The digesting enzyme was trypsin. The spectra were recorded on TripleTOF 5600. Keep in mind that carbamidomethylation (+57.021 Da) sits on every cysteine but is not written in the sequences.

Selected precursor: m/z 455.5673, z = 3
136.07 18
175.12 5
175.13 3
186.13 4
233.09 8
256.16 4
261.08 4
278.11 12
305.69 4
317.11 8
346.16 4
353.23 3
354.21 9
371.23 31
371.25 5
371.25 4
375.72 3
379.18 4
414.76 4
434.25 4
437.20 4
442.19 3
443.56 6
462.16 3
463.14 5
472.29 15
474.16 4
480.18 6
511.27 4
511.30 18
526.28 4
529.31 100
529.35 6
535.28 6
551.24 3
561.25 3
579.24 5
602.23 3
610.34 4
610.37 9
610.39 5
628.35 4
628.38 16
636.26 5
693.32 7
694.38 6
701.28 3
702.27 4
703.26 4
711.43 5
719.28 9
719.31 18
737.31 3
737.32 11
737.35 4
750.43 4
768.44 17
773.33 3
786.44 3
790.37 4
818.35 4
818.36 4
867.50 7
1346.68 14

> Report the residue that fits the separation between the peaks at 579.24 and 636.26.
A difference of 57.02 is observed; it matches glycine (G), residue mass 57.02.

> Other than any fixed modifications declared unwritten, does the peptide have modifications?
Nope.

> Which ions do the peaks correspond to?
136.07 Y immonium; 175.12 y1; 256.16 y5-H2O(2+); 278.11 b2; 305.69 y6-H2O(2+); 317.11 int. NSD; 354.21 y3-NH3; 371.23 y3; 434.25 y9-H2O(2+); 462.16 b4-H2O; 463.14 b4-NH3; 472.29 y4; 480.18 b4; 511.30 y5-H2O; 529.31 y5; 535.28 y11-H2O(2+); 551.24 a5; 579.24 b5; 610.37 y6-H2O; 628.38 y6; 636.26 b6; 711.43 y7-H2O; 719.31 b7-H2O; 737.31 b7; 768.44 y8-H2O; 786.44 y8; 818.36 b8-H2O; 867.50 y9-H2O

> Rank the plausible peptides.
YNSDVGTVGTPVR
Confidence: almost certain, 99%
Lower-ranked matches: nothing close

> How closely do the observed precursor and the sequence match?
Compared with the calculated m/z (455.5650), the error amounts to +5.0 ppm.

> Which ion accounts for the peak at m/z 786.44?
m/z 786.44 is y8: the last 8 residues (GTVGTPVR), charge 1+.

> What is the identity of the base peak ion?
The peak at m/z 529.31 is y5: the last 5 residues (GTPVR), charge 1+.

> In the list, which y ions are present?
y1, y3, y4, y5, y6 and y8.